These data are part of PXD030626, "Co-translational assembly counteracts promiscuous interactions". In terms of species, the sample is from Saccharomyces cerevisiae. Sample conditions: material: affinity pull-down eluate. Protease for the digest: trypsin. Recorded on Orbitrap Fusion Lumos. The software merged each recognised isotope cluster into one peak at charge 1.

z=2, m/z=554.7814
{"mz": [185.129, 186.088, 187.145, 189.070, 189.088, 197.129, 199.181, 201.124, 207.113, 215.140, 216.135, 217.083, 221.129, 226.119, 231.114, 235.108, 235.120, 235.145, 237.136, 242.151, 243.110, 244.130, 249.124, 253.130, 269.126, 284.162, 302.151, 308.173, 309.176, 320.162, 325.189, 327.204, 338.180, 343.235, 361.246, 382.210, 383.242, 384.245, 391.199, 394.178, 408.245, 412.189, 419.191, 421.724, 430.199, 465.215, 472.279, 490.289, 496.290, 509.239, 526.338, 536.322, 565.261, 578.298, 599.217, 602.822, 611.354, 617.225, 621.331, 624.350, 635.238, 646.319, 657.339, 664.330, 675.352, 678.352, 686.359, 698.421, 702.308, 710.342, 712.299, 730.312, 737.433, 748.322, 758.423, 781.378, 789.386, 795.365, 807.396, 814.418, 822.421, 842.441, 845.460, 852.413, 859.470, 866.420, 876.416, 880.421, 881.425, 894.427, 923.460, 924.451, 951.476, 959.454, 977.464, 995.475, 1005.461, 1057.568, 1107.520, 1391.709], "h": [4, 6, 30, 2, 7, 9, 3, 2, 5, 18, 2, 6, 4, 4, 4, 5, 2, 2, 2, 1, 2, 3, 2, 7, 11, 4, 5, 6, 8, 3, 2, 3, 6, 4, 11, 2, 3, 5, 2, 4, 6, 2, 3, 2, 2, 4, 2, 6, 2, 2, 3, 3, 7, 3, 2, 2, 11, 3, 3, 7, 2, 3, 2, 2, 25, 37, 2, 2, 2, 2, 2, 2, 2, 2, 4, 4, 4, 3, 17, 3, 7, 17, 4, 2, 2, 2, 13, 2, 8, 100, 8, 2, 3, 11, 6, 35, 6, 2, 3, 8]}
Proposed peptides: {"LTSEGMETLK": 0.99}
Mods: none | Molecular formula: C46H81N11O18S | Explained intensity: 49% | Bond coverage: 7 of 9 | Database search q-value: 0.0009 | From protein: Acetyl-CoA carboxylase (ACC1, Q00955) | Residues: 1658-1667 | Measured neutral mass: 1107.548 Da
Fragment ions: 187.145 [a2] | 189.070 [internal GM] | 189.088 [internal TS] | 197.129 [b2-18] | 215.140 [b2] | 217.083 [internal SE] | 284.162 [b3-18] | 343.235 [y3-18] | 361.246 [y3] | 472.279 [y4-18] | 490.289 [y4] | 621.331 [y5] | 678.352 [y6] | 730.312 [b7-18] | 748.322 [b7] | 789.386 [y7-18] | 807.396 [y7] | 876.416 [y8-18] | 894.427 [y8] | 977.464 [y9-18] | 995.475 [y9]